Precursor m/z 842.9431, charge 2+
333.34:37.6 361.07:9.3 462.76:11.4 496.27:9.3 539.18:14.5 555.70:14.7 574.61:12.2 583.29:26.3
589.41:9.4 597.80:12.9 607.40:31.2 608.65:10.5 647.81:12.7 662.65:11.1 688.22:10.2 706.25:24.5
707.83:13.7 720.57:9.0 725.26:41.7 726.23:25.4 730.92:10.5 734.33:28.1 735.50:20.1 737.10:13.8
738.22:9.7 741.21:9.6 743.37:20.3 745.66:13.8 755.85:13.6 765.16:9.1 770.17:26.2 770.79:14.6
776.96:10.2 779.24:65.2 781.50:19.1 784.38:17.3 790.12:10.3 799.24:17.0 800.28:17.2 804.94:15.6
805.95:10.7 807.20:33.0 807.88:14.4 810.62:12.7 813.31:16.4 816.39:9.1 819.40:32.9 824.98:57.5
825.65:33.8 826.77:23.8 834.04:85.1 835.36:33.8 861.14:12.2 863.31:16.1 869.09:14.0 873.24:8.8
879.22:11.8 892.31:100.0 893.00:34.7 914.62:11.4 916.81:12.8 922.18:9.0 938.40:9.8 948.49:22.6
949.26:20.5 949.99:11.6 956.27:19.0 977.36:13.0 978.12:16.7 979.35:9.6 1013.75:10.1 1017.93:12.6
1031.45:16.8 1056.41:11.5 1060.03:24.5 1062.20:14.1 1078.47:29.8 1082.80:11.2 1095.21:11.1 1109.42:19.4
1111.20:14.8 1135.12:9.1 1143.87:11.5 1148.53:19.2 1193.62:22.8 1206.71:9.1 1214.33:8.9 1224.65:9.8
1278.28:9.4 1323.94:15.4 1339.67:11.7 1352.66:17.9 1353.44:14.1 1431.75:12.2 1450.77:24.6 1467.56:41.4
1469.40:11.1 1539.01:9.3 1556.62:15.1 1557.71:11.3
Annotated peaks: 333.34 y3 +DAK | 1078.47 y9 | 1193.62 y10 +D | 1556.62 y13 +SFE | 779.24 y13++ | 607.40 b5 | 706.25 b6 +V | 819.40 b7 +L | 948.49 b8 +E | 1224.65 b10 +YL | 1352.66 b11 +K | 1467.56 b12 +D | 688.22 b6-H2O | 1450.77 b12-NH3 | 834.04 precursor-H2O++ | 1557.71 y13 isotope
Peptide matches:
  KSFEDVLEYLKDAK (99%)
Share of listed intensity explained: 26%
Neutral mass: 1683.872 Da

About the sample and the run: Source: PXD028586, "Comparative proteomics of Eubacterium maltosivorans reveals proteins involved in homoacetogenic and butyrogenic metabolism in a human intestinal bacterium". Origin (species): Eubacterium maltosivorans. Protein cleavage by trypsin. These are CID spectra acquired on LTQ Orbitrap. Fragment masses are of low resolution, good to about 0.5 m/z.